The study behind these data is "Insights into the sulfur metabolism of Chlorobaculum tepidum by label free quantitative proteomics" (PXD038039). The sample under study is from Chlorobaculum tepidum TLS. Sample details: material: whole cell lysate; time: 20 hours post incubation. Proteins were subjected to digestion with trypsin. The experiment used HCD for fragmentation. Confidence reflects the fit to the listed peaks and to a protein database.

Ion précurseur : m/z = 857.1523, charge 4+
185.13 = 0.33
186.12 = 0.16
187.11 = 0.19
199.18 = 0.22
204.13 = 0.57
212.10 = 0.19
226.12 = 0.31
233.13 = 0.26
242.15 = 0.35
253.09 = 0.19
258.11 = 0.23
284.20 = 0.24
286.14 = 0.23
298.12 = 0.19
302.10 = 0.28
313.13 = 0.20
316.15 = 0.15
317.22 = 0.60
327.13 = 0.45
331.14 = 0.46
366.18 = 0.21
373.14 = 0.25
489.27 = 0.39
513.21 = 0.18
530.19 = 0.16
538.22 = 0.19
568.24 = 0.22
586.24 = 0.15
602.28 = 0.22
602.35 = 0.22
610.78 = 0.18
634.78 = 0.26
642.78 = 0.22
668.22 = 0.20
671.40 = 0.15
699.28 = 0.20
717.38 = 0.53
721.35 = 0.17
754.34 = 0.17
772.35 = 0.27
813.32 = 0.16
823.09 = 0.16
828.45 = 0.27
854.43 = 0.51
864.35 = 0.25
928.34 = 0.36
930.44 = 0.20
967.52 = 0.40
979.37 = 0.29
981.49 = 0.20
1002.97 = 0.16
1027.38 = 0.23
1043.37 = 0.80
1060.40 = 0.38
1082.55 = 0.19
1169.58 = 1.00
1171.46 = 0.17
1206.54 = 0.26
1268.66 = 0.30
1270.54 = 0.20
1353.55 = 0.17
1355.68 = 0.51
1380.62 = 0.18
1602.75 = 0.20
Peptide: M(ox)IDHGENDDKIIAVAADDMSVSDIHDIGDLGK (prob. 99%)
PTMs: oxidation on M1; Theoretical neutral mass: 3424.5763 Da; Explained intensity: 62%; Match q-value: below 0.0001; Species: Chlorobaculum tepidum
Labelled peaks:
204.13	y2+ +GK
317.22	y3+ +L
489.27	y5+ +GD
602.35	y6+ +I
717.38	y7+ +D
854.43	y8+ +H
967.52	y9+ +I
1082.55	y10+ +D
1169.58	y11+ +S
1268.66	y12+ +V
1355.68	y13+ +S
513.21	b4+
699.28	b6+ +GE
813.32	b7+ +N
928.34	b8+ +D
1043.37	b9+ +D
1171.46	b10+ +K
586.24	b10++
642.78	b11++ +I
186.12	y2-H2O+
187.11	y2-NH3+
864.35	b8-CH4SO+
979.37	b9-CH4SO+
233.13	a2+
185.13	int IA
242.15	int AVA
253.09	int DH
258.11	int AAD
284.20	int IAV
286.14	int DIG
302.10	int ADD
316.15	int SDI
366.18	int IDH
373.14	int AADD